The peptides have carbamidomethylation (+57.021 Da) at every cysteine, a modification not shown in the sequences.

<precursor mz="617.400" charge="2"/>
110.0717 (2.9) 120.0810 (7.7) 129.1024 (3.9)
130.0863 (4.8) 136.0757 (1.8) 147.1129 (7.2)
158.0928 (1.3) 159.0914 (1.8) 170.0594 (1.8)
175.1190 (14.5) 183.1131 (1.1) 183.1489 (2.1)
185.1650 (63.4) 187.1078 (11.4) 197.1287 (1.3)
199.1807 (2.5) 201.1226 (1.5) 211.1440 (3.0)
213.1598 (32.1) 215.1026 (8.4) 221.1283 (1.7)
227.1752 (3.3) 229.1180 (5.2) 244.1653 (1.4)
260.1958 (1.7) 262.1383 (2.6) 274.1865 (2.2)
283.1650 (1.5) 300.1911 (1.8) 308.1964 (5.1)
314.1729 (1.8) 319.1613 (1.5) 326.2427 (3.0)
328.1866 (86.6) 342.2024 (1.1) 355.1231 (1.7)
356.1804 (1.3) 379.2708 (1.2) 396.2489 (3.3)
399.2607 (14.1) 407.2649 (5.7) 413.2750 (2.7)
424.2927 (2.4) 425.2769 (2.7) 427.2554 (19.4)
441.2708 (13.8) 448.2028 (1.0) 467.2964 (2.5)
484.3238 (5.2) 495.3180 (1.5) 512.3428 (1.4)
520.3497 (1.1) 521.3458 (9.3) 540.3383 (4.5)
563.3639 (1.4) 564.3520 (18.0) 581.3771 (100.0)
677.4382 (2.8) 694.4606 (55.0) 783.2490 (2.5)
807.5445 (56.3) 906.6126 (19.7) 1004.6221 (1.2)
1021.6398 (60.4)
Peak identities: 158.0928 (y1-NH3), 175.1190 (y1), 183.1489 (int. LP-CO), 185.1650 (a2), 187.1078 (int. VD-CO), 199.1807 (int. IL-CO), 211.1440 (int. LP), 213.1598 (b2), 215.1026 (int. VD), 227.1752 (int. IL), 274.1865 (y2), 300.1911 (a3), 308.1964 (int. LPP), 314.1729 (int. VDV), 326.2427 (int. VIL), 328.1866 (b3), 399.2607 (a4), 407.2649 (int. PPIV), 427.2554 (b4), 441.2708 (int. DVIL), 467.2964 (y4-NH3), 484.3238 (y4), 512.3428 (a5), 540.3383 (b5), 564.3520 (y5-NH3), 581.3771 (y5), 677.4382 (y6-NH3), 694.4606 (y6), 807.5445 (y7), 906.6126 (y8), 1004.6221 (y9-NH3), 1021.6398 (y9)
Best candidate: IVDVILPPIVR 85% or another sequence or form 15%
Mods: none
Calculated mass: 1232.7856 Da
Backbone bonds with an ion: 8 of 10
Order taken from the database: I1-V2, P8-I9

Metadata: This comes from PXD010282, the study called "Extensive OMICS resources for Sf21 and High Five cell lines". Species listed for the study: Spodoptera frugiperda and Trichoplusia ni. Sample details: strain: Sf21; material: cells; extract: tryptic peptides, high pH reversed-phase prefractionated; method: MaxQuant Andromeda peak list, HCD FTMS. enzyme=trypsin. The peak lists were processed by MaxQuant, which moves fragments of known charge to their 1+ m/z.